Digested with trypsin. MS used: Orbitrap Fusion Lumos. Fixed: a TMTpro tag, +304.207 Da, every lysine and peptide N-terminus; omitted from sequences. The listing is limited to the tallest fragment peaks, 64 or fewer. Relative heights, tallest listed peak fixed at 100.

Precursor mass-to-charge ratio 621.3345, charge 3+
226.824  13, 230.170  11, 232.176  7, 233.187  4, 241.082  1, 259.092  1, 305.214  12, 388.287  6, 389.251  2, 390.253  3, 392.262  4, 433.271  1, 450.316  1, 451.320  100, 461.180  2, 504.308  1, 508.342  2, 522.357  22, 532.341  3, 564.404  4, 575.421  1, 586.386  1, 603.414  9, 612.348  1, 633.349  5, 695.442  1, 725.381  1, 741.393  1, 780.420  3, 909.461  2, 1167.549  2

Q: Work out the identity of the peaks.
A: y1 +K 451.320, y2 +L 564.404, y3 +M 695.442, b1 +Q 433.271, b2 +A 504.308, b3 +E 633.349, b4 +F 780.420, b5 +Q[Deamidated] 909.461, b7 +EE 1167.549, internal Q[Deamidated]E-H2O 241.082, internal Q[Deamidated]E 259.092, cleaved tag 305.214

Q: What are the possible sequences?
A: QAEFQ[Deamidated]EEMLK (prob. 99%)

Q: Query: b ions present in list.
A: b1, b2, b3, b4, b5 and b7.